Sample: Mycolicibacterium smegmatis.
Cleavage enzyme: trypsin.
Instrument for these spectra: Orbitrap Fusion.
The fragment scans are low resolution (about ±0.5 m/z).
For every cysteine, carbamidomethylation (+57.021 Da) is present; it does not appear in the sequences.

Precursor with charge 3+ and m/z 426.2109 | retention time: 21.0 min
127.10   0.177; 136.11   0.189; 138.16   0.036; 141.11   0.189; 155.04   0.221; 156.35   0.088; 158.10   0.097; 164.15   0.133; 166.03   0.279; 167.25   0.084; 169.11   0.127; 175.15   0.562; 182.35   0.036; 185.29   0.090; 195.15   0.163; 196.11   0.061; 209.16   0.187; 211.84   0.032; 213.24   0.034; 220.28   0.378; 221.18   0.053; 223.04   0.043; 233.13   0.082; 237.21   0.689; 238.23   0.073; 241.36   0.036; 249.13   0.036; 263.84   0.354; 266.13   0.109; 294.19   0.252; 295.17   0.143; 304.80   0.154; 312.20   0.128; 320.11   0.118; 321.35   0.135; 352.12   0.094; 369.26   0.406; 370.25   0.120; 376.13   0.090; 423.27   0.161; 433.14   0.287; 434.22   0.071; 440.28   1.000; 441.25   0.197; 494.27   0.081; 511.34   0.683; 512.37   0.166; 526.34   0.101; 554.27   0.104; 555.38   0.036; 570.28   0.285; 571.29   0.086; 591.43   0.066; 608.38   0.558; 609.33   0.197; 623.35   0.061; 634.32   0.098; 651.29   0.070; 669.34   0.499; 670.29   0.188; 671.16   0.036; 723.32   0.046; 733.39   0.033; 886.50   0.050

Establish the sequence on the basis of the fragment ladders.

The precursor has m/z 426.2109 and charge 3+, which gives a neutral mass of 1275.611 Da.

y ladder from the C-terminus, baseline water + proton = 19.018:
y1 175.15: +156.13 = R
y2 312.20: +137.05 = H
y3 369.26: +57.06 = G
y4 440.28: +71.02 = A
y5 511.34: +71.06 = A
y6 608.38: +97.04 = P
y7 723.32: +114.94 = D
y8 886.50: +163.18 = Y
From the last y ion to the intact peptide (MH+): 390.12 = a gap, not read here

From a start of one proton (1.007), the b ions read from the N-terminal end:
b2 237.21: +236.20 = perhaps H + V (order unknown)
b3 294.19: +56.98 = G
b5 554.27: +260.08 = perhaps E + M, or F + L/I, or L/I + M(+15.99), or P + Y (order unknown)
b6 669.34: +115.07 = D

The complement of y 886.50 lies 96.94 from b 294.19: P

From these steps alone: (236.20 Da)GPYDPAAGHR.

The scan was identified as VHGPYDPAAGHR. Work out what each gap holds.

- VH: calculated 236.127, observed 236.20
Whole peptide: calculated 1275.611 Da, measured 1275.611.

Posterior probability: 98%
Labelled peaks: 440.28 [y4], 237.21 [b2], 511.34 [y5], 175.15 [y1], 608.38 [y6], 669.34 [b6], 369.26 [y3], 294.19 [b3], 609.33 [y6+i], 441.25 [y4+i], 136.11 [Imm-Y], 670.29 [b6+i], 209.16 [a2], 512.37 [y5+i], 423.27 [y4-NH3], 304.80 [y6^2], 312.20 [y2], 370.25 [y3+i], 266.13 [a3], 554.27 [b5], 526.34 [a5], 158.10 [y1-NH3], 185.29 [y3^2], 494.27 [y5-NH3], 651.29 [b6-H2O], 591.43 [y6-NH3], 886.50 [y8], 723.32 [y7], 555.38 [b5+i]